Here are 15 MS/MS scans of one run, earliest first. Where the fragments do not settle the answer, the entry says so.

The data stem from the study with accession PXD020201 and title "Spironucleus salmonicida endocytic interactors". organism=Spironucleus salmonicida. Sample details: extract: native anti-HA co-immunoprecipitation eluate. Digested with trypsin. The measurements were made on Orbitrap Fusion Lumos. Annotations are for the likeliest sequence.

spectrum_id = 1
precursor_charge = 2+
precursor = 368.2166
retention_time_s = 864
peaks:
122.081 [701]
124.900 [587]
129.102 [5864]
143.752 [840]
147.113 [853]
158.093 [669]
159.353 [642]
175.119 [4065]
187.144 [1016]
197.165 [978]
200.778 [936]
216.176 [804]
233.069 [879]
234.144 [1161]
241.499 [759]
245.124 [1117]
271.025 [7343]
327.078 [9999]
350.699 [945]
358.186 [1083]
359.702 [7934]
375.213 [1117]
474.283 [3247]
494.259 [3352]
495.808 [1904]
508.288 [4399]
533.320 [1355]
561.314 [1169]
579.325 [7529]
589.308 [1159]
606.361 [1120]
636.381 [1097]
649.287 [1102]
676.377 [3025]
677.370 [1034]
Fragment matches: no assignments
Suggested sequence: none found

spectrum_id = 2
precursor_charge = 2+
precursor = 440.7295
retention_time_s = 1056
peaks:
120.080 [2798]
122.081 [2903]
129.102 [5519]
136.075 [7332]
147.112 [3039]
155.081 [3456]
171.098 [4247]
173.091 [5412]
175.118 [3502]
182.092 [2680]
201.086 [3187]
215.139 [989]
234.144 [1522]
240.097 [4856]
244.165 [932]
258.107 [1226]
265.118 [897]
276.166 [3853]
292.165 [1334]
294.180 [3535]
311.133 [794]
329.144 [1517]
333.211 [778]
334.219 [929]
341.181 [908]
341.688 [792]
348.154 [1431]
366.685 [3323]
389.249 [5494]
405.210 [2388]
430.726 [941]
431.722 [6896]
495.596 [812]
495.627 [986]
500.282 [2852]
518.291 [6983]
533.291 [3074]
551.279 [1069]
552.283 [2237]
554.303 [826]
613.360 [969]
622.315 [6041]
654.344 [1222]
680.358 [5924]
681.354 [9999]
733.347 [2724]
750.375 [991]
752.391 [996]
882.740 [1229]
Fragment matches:
imm. Y	136.075
y1	175.118
b2-H2O	182.092
y2	276.166
y5^2+	341.181
y3	389.249
p-H2O^2+	431.722
y4-H2O	500.282
y4	518.291
y5	681.354
y6	752.391
Suggested sequence: QAYELTR (confidence 98%)

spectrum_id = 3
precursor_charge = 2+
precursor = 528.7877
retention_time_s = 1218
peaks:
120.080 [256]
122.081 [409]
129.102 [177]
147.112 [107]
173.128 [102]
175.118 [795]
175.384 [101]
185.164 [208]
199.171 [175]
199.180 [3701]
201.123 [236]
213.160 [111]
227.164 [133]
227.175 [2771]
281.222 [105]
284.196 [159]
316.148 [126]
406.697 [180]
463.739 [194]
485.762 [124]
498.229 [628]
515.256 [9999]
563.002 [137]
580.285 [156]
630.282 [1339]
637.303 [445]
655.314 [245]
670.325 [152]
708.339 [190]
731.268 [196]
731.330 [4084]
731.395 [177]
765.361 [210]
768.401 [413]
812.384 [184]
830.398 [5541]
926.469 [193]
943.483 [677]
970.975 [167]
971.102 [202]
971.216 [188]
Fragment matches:
internal VT-CO	173.128
y1	175.118
internal LV-CO	185.164
a2	199.180
internal VT	201.123
internal LV	213.160
b2	227.175
internal VTD	316.148
y7-H2O^2+	406.697
y4-NH3	498.229
y4	515.256
y5	630.282
y6	731.330
y7-H2O	812.384
y7	830.398
y8	943.483
Suggested sequence: LLVTDPNER (confidence 99%)

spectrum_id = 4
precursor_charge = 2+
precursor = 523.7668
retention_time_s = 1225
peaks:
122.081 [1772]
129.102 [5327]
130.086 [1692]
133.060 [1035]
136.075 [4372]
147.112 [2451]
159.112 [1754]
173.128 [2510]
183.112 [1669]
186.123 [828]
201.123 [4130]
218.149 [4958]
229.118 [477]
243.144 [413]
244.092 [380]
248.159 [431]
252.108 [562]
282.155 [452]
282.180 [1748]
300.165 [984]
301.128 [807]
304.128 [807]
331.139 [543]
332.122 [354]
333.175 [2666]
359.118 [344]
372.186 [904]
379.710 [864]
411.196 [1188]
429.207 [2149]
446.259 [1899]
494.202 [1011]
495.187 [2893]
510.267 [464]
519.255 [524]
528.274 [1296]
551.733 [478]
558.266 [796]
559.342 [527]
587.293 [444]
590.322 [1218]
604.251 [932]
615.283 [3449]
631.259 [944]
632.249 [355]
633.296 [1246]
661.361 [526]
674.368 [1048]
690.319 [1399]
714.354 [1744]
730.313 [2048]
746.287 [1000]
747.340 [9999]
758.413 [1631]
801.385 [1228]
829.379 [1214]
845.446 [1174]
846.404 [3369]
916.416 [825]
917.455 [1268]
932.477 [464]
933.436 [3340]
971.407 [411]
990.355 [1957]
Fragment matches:
y1	133.060
a2	173.128
b2-H2O	183.112
b2	201.123
internal GGK	243.144
b3-H2O	282.180
internal GGGK	300.165
y2-H2O	301.128
internal GGKE	372.186
y4-H2O	558.266
y5-H2O	615.283
y5	633.296
y6	690.319
y7-NH3	730.313
y7	747.340
y8-NH3	829.379
y8	846.404
y9-NH3	916.416
y9	933.436
Suggested sequence: ISVGGGKEWN (confidence 99%)
Further peaks fit a co-eluting peptide: QGYYHNEDLIDAK [z=3] - y1 147.112, y2 218.149, y3 333.175, y4 446.259, y5 559.342, y6 674.368, y8 917.455

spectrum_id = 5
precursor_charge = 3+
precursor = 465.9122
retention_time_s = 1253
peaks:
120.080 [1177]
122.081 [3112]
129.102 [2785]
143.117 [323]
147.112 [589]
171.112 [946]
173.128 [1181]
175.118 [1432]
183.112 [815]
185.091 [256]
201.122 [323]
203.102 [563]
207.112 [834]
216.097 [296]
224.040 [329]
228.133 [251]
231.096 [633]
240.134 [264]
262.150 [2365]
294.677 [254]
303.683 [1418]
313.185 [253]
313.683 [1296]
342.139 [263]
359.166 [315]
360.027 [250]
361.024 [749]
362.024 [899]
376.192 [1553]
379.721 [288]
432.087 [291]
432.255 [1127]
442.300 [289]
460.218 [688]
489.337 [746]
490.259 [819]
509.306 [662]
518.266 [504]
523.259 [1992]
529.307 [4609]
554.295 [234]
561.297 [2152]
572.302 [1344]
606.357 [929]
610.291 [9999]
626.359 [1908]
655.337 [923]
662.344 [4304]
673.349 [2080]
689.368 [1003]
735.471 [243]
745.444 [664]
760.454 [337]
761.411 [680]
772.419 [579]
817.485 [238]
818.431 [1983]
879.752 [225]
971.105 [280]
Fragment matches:
imm. F	120.080
y1	175.118
a2	203.102
b2	231.096
y3-NH3	359.166
y3	376.192
y4	523.259
y5	610.291
b6-H2O	655.337
b6	673.349
Suggested sequence: TEKLNSISFSNR (confidence 99%)

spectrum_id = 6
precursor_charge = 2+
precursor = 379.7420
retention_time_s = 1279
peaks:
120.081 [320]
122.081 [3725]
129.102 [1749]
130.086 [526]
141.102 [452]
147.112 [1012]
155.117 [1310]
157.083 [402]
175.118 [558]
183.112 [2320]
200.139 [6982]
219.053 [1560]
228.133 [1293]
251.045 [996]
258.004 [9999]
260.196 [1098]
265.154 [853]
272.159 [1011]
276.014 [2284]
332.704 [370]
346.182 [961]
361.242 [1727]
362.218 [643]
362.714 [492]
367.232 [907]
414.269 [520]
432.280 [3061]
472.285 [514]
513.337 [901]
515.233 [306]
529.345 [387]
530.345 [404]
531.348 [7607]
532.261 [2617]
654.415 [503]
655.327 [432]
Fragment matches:
y1-H2O	129.102
y1-NH3	130.086
y1	147.112
a2	200.139
b2	228.133
y2	260.196
internal VAT	272.159
y3	361.242
y4-H2O	414.269
y4	432.280
y5-H2O	513.337
y5	531.348
Suggested sequence: NIVATLK (confidence 90%)

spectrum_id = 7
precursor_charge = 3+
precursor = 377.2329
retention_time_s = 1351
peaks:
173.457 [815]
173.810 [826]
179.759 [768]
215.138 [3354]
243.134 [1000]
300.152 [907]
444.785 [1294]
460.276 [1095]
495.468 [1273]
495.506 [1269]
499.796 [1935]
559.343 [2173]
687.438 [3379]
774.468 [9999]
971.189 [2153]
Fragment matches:
a2	215.138
b2	243.134
internal VEA	300.152
y4	460.276
y9-H2O^2+	499.796
y5	559.343
y6	687.438
y7	774.468
Suggested sequence: LEISKVEALK (confidence 95%)

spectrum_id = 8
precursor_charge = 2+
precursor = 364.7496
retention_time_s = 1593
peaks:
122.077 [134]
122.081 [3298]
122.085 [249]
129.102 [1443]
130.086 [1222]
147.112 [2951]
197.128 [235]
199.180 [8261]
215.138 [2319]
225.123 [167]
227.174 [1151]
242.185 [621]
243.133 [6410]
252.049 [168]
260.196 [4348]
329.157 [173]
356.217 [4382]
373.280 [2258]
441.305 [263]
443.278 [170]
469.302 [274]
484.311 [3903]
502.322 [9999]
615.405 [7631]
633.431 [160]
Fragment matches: no assignments
Suggested sequence: none found

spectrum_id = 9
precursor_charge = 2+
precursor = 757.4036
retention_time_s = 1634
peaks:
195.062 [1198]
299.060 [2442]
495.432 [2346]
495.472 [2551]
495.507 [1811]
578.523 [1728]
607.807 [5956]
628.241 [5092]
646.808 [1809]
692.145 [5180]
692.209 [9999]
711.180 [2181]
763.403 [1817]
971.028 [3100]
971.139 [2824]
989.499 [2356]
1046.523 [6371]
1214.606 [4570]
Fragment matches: no assignments
Suggested sequence: no reliable match

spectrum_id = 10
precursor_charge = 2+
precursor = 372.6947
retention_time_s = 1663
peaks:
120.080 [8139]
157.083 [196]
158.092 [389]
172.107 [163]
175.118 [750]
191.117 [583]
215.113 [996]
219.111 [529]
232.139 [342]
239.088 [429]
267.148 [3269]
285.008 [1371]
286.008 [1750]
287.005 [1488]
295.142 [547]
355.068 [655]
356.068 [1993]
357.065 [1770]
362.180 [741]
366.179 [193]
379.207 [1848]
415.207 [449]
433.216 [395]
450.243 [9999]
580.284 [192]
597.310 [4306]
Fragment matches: no assignments
Suggested sequence: no confident match

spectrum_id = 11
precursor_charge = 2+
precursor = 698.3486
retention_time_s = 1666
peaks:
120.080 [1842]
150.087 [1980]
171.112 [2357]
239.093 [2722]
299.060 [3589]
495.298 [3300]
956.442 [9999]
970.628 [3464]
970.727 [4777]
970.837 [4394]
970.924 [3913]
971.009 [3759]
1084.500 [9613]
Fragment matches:
imm. F	120.080
a2	171.112
y8	956.442
y9	1084.500
Suggested sequence: TPIQDSFSFTPR (confidence 60%)

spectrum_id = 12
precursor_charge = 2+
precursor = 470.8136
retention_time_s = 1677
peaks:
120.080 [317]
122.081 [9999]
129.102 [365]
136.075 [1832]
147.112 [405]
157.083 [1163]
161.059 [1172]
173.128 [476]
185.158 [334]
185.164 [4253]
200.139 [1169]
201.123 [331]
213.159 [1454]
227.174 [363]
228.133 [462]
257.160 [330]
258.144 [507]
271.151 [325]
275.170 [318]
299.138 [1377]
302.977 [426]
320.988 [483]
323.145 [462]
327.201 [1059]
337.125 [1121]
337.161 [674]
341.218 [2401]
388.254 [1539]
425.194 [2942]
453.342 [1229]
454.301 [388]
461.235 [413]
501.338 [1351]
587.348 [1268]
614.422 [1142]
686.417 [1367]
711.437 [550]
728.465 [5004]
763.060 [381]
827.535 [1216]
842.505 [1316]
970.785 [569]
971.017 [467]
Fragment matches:
y1-H2O	129.102
y1	147.112
a2	185.164
b2	213.159
y2-H2O	257.160
y2-NH3	258.144
y2	275.170
b3	327.201
internal NLL	341.218
y3	388.254
internal NLLL	454.301
y4	501.338
y5	614.422
y6-NH3	711.437
y6	728.465
y7	827.535
Suggested sequence: IVNLLLQK (confidence 99%)

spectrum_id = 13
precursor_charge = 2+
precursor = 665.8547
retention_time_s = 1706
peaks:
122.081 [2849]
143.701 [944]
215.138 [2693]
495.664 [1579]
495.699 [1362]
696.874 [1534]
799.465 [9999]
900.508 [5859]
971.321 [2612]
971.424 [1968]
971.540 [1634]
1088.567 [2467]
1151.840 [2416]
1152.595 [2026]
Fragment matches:
a2	215.138
y7	799.465
y8	900.508
y10	1088.567
Suggested sequence: ELGMTPDVLVTR (confidence 90%)

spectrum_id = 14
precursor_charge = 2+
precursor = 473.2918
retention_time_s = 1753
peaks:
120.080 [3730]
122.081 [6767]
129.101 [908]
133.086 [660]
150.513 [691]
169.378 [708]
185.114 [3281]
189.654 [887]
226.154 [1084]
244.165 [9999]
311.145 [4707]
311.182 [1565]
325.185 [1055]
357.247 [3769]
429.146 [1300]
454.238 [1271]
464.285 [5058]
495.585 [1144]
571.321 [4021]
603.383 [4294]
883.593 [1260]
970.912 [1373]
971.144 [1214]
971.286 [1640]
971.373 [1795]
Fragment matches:
imm. F	120.080
y1-H2O	129.101
y2-H2O	226.154
y2	244.165
b3-H2O	325.185
y3	357.247
p-H2O^2+	464.285
b5-H2O	571.321
y5	603.383
Suggested sequence: QTLFVLPK (confidence 75%)

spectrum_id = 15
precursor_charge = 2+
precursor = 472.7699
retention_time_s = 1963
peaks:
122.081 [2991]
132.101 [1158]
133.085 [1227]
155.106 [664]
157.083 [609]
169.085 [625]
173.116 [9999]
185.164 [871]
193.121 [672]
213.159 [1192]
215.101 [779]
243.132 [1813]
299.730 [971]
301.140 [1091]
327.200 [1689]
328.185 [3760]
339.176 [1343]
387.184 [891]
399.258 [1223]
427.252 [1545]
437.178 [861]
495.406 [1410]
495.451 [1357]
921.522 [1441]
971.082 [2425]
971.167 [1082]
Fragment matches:
y1	132.101
a2	185.164
b2	213.159
y2-H2O	243.132
b3	328.185
y4-H2O	387.184
a4	399.258
b4	427.252
Suggested sequence: IVDVLGSEL (confidence 75%)